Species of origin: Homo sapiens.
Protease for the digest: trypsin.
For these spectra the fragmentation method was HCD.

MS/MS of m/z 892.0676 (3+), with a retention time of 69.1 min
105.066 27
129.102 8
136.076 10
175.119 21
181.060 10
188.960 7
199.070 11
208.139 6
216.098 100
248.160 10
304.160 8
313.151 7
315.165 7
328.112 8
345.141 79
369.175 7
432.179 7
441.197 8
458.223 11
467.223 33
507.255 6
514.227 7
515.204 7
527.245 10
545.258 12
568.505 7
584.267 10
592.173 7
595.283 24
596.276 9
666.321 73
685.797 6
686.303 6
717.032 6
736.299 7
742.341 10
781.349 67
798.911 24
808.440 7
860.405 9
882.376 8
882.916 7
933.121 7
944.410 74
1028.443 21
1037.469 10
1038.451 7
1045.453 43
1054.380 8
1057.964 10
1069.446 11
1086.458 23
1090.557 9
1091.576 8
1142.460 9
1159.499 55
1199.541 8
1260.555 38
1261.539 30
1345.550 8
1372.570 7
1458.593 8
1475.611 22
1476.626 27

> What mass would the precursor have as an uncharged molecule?
2673.181 Da, which is the difference m/z − 1.00728 multiplied by 3.

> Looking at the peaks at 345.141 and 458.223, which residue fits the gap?
It works out to 113.082, which fits leucine or isoleucine (L/I) (residue mass 113.084).

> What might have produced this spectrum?
SQELSGPASN(deam)GGISQTNTYDAQYER
Certainty: 0.95
Close rivals: SQELSGPASNGGISQ(deam)TNTYDAQYER (0.05)

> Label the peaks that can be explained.
136.076 is Y immonium, 175.119 is y1, 199.070 is b2-NH3, 216.098 is b2, 304.160 is y2, 313.151 is internal-SGPA, 315.165 is internal-GGIS, 328.112 is b3-NH3, 345.141 is b3, 441.197 is b4-NH3, 458.223 is b4, 467.223 is y3, 514.227 is y8-H2O^2+, 527.245 is b5-H2O, 545.258 is b5, 584.267 is b6-H2O, 595.283 is y4, 666.321 is y5, 685.797 is y11-H2O^2+, 686.303 is y11-NH3^2+, 781.349 is y6, 944.410 is y7, 1028.443 is y8-NH3, 1045.453 is y8, 1069.446 is b12-NH3, 1086.458 is b12, 1142.460 is y9-NH3, 1159.499 is y9, 1199.541 is b13, 1260.555 is y10, 1458.593 is y12-NH3